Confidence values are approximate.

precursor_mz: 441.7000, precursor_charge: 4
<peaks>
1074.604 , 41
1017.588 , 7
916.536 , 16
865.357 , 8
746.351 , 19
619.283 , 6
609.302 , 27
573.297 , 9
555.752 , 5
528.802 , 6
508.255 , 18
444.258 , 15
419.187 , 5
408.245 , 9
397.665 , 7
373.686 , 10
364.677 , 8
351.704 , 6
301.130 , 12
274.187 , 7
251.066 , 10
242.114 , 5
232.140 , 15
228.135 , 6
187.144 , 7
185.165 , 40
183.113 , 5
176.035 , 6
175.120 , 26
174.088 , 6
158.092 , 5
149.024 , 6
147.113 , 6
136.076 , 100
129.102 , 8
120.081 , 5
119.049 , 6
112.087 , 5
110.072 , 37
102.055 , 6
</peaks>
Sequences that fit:
1. YHPHGDSAVYESM[Oxidation]VR, fairly high
PTMs: oxidation on M13
Elemental formula: C76H110N22O25S
Calculated monoisotopic mass: 1762.7733 Da
Explained intensity: 48%
Backbone bonds with an ion: 6 of 14
Protein match: DNA gyrase subunit A (gyrA, P05653)
Residues: 78-92
Taxon: Bacillus subtilis
Measured neutral mass: 1762.771 Da
Ions assigned:
<peaks>
1074.604 , 41 [unknown]
1017.588 , 7 [unknown]
916.536 , 16 [unknown]
865.357 , 8 [b8]
746.351 , 19 [unknown]
619.283 , 6 [y5-H2O]
609.302 , 27 [unknown]
573.297 , 9 [y5-CH4SO]
555.752 , 5 [unknown]
528.802 , 6 [unknown]
508.255 , 18 [y4]
444.258 , 15 [y4-CH4SO]
419.187 , 5 [unknown]
408.245 , 9 [unknown]
397.665 , 7 [b7++]
373.686 , 10 [unknown]
364.677 , 8 [unknown]
351.704 , 6 [unknown]
301.130 , 12 [b2]
274.187 , 7 [y2]
251.066 , 10 [unknown]
242.114 , 5 [unknown]
232.140 , 15 [unknown]
228.135 , 6 [unknown]
187.144 , 7 [unknown]
185.165 , 40 [unknown]
183.113 , 5 [unknown]
176.035 , 6 [unknown]
175.120 , 26 [y1]
174.088 , 6 [unknown]
158.092 , 5 [y1-NH3]
149.024 , 6 [unknown]
147.113 , 6 [unknown]
136.076 , 100 [immonium Y]
129.102 , 8 [unknown]
120.081 , 5 [unknown]
119.049 , 6 [unknown]
112.087 , 5 [immonium R-NH3]
110.072 , 37 [immonium H]
102.055 , 6 [immonium E]
</peaks>

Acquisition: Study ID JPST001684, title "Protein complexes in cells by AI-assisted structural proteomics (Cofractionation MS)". organism=Bacillus subtilis subsp. subtilis str. 168. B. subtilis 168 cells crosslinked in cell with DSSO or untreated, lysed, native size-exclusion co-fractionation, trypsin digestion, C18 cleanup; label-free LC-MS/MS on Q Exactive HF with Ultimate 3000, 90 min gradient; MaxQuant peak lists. Experimental condition: strain: 168. The peptides come from proteins digested with trypsin.